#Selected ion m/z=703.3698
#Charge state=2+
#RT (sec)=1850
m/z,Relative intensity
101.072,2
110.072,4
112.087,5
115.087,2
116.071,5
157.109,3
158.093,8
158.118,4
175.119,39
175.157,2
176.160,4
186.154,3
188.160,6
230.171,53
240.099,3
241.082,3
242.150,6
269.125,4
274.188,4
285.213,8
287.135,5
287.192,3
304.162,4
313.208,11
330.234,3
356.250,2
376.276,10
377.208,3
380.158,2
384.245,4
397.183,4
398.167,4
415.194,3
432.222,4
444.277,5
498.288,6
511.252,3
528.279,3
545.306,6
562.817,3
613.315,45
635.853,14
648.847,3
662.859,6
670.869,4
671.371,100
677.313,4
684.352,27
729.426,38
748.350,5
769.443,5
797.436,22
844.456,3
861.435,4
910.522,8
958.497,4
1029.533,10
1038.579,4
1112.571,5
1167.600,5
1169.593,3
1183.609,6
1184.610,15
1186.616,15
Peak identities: 175.12: y1 +R, 304.16: y2 +E, 432.22: y3 +Q, 545.31: y4 +L, 729.43: y6 +AI, 844.46: y7 +D, 958.50: y8 +N, 1029.53: y9 +A, 377.21: b1 +[+229.1629]-M[+15.9949], 677.31: b4 +AND, 748.35: b5 +A, 861.44: b6 +I, 157.11: y1-H2O, 158.09: y1-NH3, 287.14: y2-NH3, 415.19: y3-NH3, 528.28: y4-NH3, 384.25: b2-CH4SO, 498.29: b3-CH4SO, 613.32: b4-CH4SO, 684.35: b5-CH4SO, 797.44: b6-CH4SO, 910.52: b7-CH4SO, 1038.58: b8-CH4SO, 671.37: p-CH4SO^2+, 101.07: Imm-Q, 112.09: Imm-R-NH3, 230.17: tag ion
Leading candidate: [+229.1629]-M[+15.9949]ANDAILQER [near certain, 99%]
Chemical formula: C55[13C]4H101N16[15N]O20S; Monoisotopic mass: 1404.7234 Da; Mass error: +1.2 ppm; Intensity explained: 69%; Bond coverage: 9 of 9; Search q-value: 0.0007; From protein: Nuclear receptor coactivator 5 (Ncoa5, Q91W39); Position in protein: 316-325; Taxon: Mus musculus; Precursor neutral mass: 1404.725 Da

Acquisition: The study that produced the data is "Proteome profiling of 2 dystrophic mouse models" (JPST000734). The sample originates from Mus musculus. Recorded for this sample: strain: C57BL/6 background; material: tibialis anterior muscle; health: mixed: healthy and Duchenne muscular dystrophy models; time: 16 weeks of age; multiplexed genotypes: wild type, mdx, mdx52 (3 mice each); fraction: IEF fraction 40. The proteins underwent trypsin digestion. Instrument used: Q Exactive. Fragmentation used: HCD.